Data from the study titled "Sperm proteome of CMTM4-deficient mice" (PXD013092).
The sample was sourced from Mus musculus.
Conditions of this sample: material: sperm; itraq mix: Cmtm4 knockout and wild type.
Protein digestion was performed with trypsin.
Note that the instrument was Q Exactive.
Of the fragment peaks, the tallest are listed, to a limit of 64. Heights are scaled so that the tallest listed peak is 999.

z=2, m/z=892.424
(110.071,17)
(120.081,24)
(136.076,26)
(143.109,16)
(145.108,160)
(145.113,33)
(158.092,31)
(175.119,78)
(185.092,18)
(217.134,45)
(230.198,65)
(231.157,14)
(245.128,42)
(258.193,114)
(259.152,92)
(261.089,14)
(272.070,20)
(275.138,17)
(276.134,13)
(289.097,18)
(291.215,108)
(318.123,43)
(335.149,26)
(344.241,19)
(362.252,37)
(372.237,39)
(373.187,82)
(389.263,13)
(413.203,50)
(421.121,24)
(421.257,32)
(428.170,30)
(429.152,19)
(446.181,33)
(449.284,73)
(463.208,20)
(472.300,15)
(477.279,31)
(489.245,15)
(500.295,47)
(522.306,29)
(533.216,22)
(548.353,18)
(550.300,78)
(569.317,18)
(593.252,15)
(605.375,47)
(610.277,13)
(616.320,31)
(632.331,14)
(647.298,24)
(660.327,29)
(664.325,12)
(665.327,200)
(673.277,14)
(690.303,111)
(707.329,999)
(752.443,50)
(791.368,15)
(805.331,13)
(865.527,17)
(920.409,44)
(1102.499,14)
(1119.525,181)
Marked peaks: y1 at 175.119 | y2 at 335.149 | y3 at 463.208 | y4 at 610.277 | y5 at 707.329 | y9 at 1119.525 | b1 at 258.193 | b2 at 421.257 | b3 at 550.300 | b4 at 665.327 | y1-NH3 at 158.092 | y2-NH3 at 318.123 | y3-NH3 at 446.181 | y4-NH3 at 593.252 | y5-NH3 at 690.303 | y6-NH3 at 805.331 | y9-NH3 at 1102.499 | a1 at 230.198 | a3 at 522.306 | int(PS) at 185.092 | int(PF-CO) at 217.134 | int(PF) at 245.128 | int(FQ) at 276.134 | int(QC(+57.02)) at 289.097 | int(PFQ) at 373.187 | int(DPSI) at 413.203 | int(PFQC(+57.02)) at 533.216 | imm F at 120.081 | imm Y at 136.076 | cleaved tag at 145.108
Putative IDs:
  (+144.10)-LYEDPSIDPFQC(+57.02)R (99%)
Modified residues: an iTRAQ 4-plex tag on the N-terminus and carbamidomethylation on C12 | Theoretical neutral mass: 1782.8369 Da | Bond coverage: 9 of 12 | Taxon: Mus musculus | Neutral mass: 1782.833 Da | Residues the ladder does not order: P5-D8